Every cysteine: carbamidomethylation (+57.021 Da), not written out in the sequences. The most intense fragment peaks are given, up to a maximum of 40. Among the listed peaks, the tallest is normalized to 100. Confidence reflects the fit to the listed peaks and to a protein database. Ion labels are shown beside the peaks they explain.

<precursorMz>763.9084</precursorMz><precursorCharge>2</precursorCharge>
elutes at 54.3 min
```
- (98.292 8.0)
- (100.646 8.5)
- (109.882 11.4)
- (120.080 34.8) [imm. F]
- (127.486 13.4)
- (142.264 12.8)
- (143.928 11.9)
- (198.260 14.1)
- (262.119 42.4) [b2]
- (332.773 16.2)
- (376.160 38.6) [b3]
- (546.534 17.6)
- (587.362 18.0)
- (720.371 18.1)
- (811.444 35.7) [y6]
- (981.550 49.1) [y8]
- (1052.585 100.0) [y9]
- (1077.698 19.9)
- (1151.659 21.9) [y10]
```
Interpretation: FNNVAGIVNYFIR
Confidence in the match: 0.90
Modifications: none
Chemical formula: C72H107N19O18
Monoisotopic mass: 1525.8041 Da
Precursor error: -1.2 ppm
Cleavages seen: 5 of 12
Measured neutral mass: 1525.802 Da

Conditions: The sample is from Prevotella intermedia ATCC 25611 = DSM 20706. Recorded for this sample: strain: ATCC 25611. Peptides were produced with trypsin as the protease. Recorded on Orbitrap Fusion Lumos.